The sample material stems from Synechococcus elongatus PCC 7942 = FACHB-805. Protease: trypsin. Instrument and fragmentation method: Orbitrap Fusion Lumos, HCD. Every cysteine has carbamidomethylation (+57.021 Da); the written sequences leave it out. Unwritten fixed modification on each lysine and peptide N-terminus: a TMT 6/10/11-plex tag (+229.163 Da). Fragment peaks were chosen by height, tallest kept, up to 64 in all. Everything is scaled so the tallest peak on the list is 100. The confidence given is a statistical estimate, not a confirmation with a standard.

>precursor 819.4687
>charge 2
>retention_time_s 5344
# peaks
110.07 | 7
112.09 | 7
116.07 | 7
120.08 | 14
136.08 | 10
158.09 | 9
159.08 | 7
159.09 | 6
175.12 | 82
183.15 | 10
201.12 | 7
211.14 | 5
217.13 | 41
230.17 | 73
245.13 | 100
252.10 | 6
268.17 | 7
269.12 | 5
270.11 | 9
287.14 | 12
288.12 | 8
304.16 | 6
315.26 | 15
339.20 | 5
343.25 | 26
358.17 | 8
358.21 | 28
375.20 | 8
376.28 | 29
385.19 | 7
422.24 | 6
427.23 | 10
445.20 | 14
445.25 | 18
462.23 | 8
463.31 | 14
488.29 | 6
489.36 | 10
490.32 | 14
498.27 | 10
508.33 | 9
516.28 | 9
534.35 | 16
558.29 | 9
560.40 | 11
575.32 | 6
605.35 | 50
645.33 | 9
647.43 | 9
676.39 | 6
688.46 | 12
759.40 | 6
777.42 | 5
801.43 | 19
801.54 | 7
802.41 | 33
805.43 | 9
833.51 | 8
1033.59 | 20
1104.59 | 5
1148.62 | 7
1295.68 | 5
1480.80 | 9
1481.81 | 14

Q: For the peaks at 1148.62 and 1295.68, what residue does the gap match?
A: Taking the difference yields 147.06, in agreement with phenylalanine (F), residue mass 147.07.

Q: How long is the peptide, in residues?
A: Number of residues: 10.

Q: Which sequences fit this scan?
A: LFN(deam)AEWLASK
Confidence: 99%
Also possible: none

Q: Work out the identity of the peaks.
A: tag ion at 230.17; b3 at 605.35; y1 at 376.28; b1 at 343.25; y7 at 1033.59; y3 at 534.35; a1 at 315.26; imm. F at 120.08; b2 at 490.32; y2 at 463.31; b5 at 805.43; y4 at 647.43; y5 at 833.51; y8 at 1148.62; imm. W at 159.09; b4 at 676.39; y9 at 1295.68; b7 at 1104.59

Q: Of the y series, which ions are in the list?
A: y1, y2, y3, y4, y5, y7, y8 and y9.

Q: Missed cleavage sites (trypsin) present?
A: None were missed.

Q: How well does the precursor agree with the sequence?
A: Computed m/z 819.4688, giving -0.1 ppm error.